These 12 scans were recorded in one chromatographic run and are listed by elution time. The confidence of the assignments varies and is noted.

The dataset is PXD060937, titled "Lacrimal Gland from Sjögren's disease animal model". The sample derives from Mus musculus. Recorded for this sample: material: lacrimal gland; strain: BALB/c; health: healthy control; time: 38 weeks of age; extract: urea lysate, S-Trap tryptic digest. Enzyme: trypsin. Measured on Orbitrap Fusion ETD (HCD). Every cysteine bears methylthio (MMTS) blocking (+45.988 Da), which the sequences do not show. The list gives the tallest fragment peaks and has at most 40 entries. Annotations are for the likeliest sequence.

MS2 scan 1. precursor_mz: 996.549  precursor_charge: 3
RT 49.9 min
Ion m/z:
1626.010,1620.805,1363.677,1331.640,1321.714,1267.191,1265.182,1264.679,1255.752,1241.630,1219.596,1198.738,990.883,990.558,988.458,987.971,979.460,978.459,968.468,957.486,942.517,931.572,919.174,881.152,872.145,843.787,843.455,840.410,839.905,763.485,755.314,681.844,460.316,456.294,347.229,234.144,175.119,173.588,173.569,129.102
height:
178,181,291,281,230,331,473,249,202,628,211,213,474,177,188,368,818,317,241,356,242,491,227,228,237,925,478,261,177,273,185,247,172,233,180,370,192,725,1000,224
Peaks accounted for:
234.144	y2+ +SK
347.229	y3+ +L
460.316	y4+ +I
681.844	y11++
456.294	b4+
763.485	b7+ +PPL
931.572	b9+ +PA
1198.738	b12+ +PAV
1255.752	b13+ +G
1264.679	b24++
129.102	y1-H2O+
990.558	precursor-H2O+++
990.883	precursor-NH3+++
1265.182	b24++ 13C
ID: LVSRPPLPAPAVGIGTVHQQQHEDILSK
How sure: very likely
Other contenders: none
PTMs: none
Elemental formula: C133H219N39O39
Source protein: 2-oxoadipate dehydrogenase complex component E1 (Dhtkd1, A2ATU0)

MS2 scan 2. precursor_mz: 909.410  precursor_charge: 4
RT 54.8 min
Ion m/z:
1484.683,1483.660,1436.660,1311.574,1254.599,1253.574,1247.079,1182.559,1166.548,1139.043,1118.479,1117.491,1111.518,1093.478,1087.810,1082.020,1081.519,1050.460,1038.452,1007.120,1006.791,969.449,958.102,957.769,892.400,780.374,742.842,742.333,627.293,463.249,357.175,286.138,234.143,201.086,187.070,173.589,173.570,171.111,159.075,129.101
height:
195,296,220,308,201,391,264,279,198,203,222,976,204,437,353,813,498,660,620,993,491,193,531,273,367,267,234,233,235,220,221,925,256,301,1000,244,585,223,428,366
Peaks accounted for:
234.143	y2+ +SK
463.249	y5+ +ASA
780.374	y8+ +STE
1038.452	y10+ +EE
1166.548	y11+ +K
1253.574	y12+ +S
627.293	y12++
1483.660	y14+ +TE
742.333	y14++
1081.519	y21++
957.769	y27+++
1006.791	y28+++ +F
1050.460	y29+++ +M
1093.478	y30+++ +E
187.070	b2+ +GE
286.138	b3+ +V
357.175	b4+ +A
129.101	y1-H2O+
1118.479	b21-NH3++
159.075	a2+
171.111	int. VA
201.086	int. AE
742.842	y14++ 13C
958.102	y27+++ 13C
1007.120	y28+++ 13C
1082.020	y21++ 13C
ID: GEVAEMFSYEESNPKDPAAVTESKEESTEASASK
How sure: very likely
Other contenders: none
PTMs: none
Elemental formula: C152H236N38O63S
Source protein: H13 protein (H13, Q861Q5)

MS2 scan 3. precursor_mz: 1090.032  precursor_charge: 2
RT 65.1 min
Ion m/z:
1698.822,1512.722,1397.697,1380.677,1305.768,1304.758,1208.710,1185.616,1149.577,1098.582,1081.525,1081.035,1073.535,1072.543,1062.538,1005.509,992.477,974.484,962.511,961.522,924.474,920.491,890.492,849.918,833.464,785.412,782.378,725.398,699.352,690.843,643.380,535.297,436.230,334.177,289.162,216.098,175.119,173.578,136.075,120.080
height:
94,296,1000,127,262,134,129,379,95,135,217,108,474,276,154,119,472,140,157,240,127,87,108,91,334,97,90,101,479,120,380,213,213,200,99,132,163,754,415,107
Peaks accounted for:
175.119	y1+ +R
289.162	y2+ +N
436.230	y3+ +F
535.297	y4+ +V
833.464	y7+ +GQI
961.522	y8+ +Q
1098.582	y9+ +H
1185.616	y10+ +S
1397.697	y12+ +PD
699.352	y12++
1512.722	y13+ +D
1698.822	y15+ +SV
849.918	y15++
334.177	b3+ +LGY
782.378	b7+
1380.677	y12-NH3+
690.843	y12-NH3++
1081.035	precursor-H2O++
1081.525	precursor-NH3++
120.080	imm(F)
136.075	imm(Y)
ID: LGYFSVDPDSHQGQIVFNR
How sure: near certain
Other contenders: none
PTMs: none
Elemental formula: C98H143N27O30
Source protein: Glutamine--tRNA ligase (Qars1, Q8BML9)

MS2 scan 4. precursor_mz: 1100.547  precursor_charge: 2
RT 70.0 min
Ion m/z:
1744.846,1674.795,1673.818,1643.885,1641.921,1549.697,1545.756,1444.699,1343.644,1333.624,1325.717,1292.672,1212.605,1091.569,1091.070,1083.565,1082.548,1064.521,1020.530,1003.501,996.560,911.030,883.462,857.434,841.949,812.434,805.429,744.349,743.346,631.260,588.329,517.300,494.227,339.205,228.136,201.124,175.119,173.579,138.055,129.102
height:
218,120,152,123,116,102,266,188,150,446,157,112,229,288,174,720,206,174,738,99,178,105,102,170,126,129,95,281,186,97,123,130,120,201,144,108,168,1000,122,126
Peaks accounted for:
175.119	y1+ +R
494.227	y4+ +ACV
1083.565	y9+
1212.605	y10+ +E
1343.644	y11+ +M
1444.699	y12+ +T
1545.756	y13+ +T
1673.818	y14+ +Q
1744.846	y15+ +A
339.205	b4-H2O+
129.102	a2+
1091.569	precursor-H2O++
ID: VGVTVAQTTMEPHLLEACVR
How sure: very likely
Other contenders: none
PTMs: only the fixed ones
Elemental formula: C93H158N26O29S3
Source protein: Glutamine--tRNA ligase (Qars1, Q8BML9)

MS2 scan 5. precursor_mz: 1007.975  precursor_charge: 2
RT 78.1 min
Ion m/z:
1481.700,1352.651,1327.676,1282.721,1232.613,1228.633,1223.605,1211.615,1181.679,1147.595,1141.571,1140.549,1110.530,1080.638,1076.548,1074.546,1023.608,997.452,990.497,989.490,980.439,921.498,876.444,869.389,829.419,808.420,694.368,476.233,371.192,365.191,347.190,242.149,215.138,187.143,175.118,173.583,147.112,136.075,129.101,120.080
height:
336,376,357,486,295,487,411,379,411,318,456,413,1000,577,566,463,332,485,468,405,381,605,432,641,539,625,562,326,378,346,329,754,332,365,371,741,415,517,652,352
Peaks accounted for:
147.112	y1+ +K
869.389	y7+
997.452	y8+ +Q
1110.530	y9+ +I
1223.605	y10+ +I
1352.651	y11+ +E
1481.700	y12+ +E
242.149	b2+ +LQ
371.192	b3+ +E
129.101	y1-H2O+
120.080	imm(F)
136.075	imm(Y)
ID: LQEYEEIIQSTEEFEK
How sure: near certain
Other contenders: none
PTMs: none
Elemental formula: C89H135N19O34
Source protein: Centromere/kinetochore protein zw10 homolog (Zw10, O54692)

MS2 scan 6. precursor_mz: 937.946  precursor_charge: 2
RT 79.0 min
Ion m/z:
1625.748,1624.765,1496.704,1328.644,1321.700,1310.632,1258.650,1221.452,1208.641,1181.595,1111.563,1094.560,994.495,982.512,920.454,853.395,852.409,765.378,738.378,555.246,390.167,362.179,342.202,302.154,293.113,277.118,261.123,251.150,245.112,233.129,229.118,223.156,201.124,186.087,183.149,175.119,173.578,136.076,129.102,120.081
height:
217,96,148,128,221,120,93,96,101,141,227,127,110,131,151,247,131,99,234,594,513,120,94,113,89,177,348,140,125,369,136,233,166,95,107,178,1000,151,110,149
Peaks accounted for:
175.119	y1+ +R
1624.765	y14+
251.150	b2+ +HI
994.495	b8+
1310.632	b11+ +TNT
362.179	b3-H2O+
223.156	a2+
ID: HIEWESVLTNTAGCLR
How sure: very likely
Other contenders: none
PTMs: only the fixed ones
Elemental formula: C80H127N23O25S2

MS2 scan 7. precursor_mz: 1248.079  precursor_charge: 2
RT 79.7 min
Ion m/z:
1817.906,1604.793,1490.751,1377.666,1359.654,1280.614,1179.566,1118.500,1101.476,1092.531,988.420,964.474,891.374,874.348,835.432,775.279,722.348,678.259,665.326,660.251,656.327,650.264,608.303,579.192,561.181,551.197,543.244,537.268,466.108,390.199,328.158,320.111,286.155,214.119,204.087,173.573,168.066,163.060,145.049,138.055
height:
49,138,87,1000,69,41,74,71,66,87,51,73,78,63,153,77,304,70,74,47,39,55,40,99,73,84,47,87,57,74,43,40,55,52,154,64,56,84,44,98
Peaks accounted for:
390.199	y4+
537.268	y5+ +F
608.303	y6+ +A
665.326	y7+ +G
722.348	y8+ +G
835.432	y9+ +I
964.474	y10+ +E
1092.531	y12+ +GA
1179.566	y13+ +S
1280.614	y14+ +T
1377.666	y15+ +P
1490.751	y16+ +I
1604.793	y17+ +N
1817.906	y19+ +NV
466.108	b5+
579.192	b6+ +I
678.259	b7+ +V
891.374	b9+ +NV
1118.500	b11+ +NI
1359.654	y15-H2O+
561.181	b6-H2O+
660.251	b7-H2O+
775.279	b8-NH3+
874.348	b9-NH3+
1101.476	b11-NH3+
551.197	a6+
650.264	a7+
214.119	int. VN
320.111	int. CGI
543.244	int. PTSGAE
ID: GSDCGIVNVNIPTSGAEIGGAFGGEK
How sure: near certain
Other contenders: none
PTMs: only the fixed ones
Elemental formula: C104H167N29O38S2
Source protein: Alpha-aminoadipic semialdehyde dehydrogenase (Aldh7a1, Q9DBF1)

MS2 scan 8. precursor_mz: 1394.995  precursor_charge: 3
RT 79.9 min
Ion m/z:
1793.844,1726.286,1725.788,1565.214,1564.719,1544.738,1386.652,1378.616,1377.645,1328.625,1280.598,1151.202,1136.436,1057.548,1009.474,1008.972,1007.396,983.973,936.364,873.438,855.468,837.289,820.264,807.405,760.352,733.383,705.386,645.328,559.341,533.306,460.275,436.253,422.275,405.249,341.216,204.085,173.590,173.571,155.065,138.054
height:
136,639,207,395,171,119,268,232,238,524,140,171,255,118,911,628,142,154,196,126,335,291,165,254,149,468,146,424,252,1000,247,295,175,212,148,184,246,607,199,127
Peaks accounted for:
645.328	y6+
760.352	y7+ +D
873.438	y8+ +I
1057.548	y10+ +AI
1544.738	y14+
1008.972	y18++
1564.719	y28++
1725.788	y31++ +PPQ
733.383	b7+
705.386	a7+
405.249	int. PPPL
436.253	int. PPLQ
533.306	int. PPPLQ
1009.474	y18++ 13C
1565.214	y28++ 13C
1726.286	y31++ 13C
ID: EAPPPLQPPQPPSPTEDEKMPPYDEETQAIIDAAQEAR
How sure: toss-up
Other contenders: none

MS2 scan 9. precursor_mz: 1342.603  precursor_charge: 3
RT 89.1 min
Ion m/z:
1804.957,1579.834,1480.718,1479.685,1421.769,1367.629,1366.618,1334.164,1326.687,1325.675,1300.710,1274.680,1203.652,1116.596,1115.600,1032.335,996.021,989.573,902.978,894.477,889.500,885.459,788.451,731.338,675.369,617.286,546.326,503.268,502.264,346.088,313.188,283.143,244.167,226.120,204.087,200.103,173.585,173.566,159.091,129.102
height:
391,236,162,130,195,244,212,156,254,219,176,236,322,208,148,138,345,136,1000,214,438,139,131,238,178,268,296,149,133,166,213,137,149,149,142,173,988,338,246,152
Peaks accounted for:
546.326	y5+
675.369	y6+ +E
788.451	y7+ +L
889.500	y8+ +T
1203.652	y11+ +SQV
1421.769	y13+ +FA
1579.834	y15+ +GT
1804.957	y17+ +PQ
902.978	y17++
996.021	y18++ +W
1032.335	b9+
129.102	y1-H2O+
226.120	int. PQ
283.143	int. PQG
346.088	int. DDD
159.091	imm(W)
ID: [-17.0265]-QAIDDDCNQTGQM[+15.9949]TAGLLDWPQGTFASQVTLEGDKVK
How sure: very likely
Other contenders: none
PTMs: cyclisation to pyroglutamate on the N-terminus and oxidation on M13
Elemental formula: C170H265N45O62S3

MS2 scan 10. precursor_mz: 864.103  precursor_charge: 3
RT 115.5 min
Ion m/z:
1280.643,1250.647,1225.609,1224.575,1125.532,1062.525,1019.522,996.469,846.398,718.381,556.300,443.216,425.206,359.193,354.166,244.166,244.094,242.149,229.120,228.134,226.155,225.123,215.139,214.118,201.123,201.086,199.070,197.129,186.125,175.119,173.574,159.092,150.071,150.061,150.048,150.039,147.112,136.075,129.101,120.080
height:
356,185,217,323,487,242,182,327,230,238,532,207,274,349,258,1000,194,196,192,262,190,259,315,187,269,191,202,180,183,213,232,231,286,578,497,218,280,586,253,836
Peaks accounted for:
147.112	y1+ +K
244.166	y2+ +P
359.193	y3+ +D
718.381	y6+ +M[+15.9949]LV
996.469	y8+ +DY
1125.532	y9+ +E
1224.575	y10+ +V
443.216	b4+
556.300	b5+ +L
129.101	y1-H2O+
226.155	y2-H2O+
225.123	b2-H2O+
354.166	b3-H2O+
425.206	b4-H2O+
1250.647	b11-NH3+
215.139	a2+
186.125	int. NV-CO
201.086	int. EA
201.123	int. VE-CO
214.118	int. NV
228.134	int. NL
229.120	int. VE
242.149	int. IQ
244.094	int. EN
136.075	imm(Y)
ID: ELEALIQNLENVVEDYM[+15.9949]LVDPK
How sure: very likely
Other contenders: none
PTMs: oxidation on M17
Elemental formula: C114H184N26O40S
Source protein: Vigilin (Hdlbp, Q8VDJ3)

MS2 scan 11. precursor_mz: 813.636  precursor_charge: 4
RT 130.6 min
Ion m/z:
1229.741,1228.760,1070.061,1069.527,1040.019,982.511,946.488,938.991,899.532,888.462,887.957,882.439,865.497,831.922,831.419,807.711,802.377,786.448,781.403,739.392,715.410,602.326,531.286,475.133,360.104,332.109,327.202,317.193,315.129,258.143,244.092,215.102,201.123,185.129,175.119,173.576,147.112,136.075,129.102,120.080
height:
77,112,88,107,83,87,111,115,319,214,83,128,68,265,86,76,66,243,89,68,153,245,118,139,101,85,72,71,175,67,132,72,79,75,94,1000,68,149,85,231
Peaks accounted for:
175.119	y1+ +R
317.193	y3+ +AA
531.286	y5+ +VD
602.326	y6+ +A
715.410	y7+ +L
786.448	y8+ +A
899.532	y9+ +L
244.092	b2+ +DQ
315.129	b3+ +A
ID: DQALAEQCLSALTQCAASGDGNILALAVDAAR
How sure: very likely
Other contenders: none
PTMs: only the fixed ones
Elemental formula: C132H223N39O48S4
Source protein: Methylmalonyl-CoA mutase, mitochondrial (Mmut, P16332)

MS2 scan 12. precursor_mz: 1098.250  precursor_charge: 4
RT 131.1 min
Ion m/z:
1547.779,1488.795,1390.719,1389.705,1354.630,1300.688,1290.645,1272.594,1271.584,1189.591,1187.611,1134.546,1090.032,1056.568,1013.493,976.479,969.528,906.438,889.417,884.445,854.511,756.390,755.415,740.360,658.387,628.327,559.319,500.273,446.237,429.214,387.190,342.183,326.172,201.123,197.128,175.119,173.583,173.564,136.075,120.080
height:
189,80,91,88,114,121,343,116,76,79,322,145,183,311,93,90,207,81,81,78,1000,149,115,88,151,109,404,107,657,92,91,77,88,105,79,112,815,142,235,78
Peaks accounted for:
175.119	y1+ +R
446.237	y4+ +PSS
559.319	y5+ +L
658.387	y6+ +V
854.511	y8+ +PV
969.528	y9+ +D
1056.568	y10+ +S
1187.611	y11+ +M
1300.688	y12+ +L
1488.795	y14+ +ST
201.123	b2+ +SL
387.190	b4+ +AD
500.273	b5+ +L
628.327	b6+ +Q
756.390	b7+ +Q
884.445	b8+ +Q
1013.493	b9+ +E
1271.584	b11+ +EE
429.214	y4-NH3+
1354.630	b12-H2O+
197.128	int. PV
326.172	int. LDP
342.183	int. PIM
120.080	imm(F)
136.075	imm(Y)
1272.594	b11+ 13C
ID: SLADLQQQEEETYADACDEFLDPIMSTLMSDPVVLPSSR
How sure: very likely
Other contenders: none
PTMs: only the fixed ones
Elemental formula: C186H293N45O69S4
Source protein: Ubiquitin conjugation factor E4 A (Ube4a, E9Q735)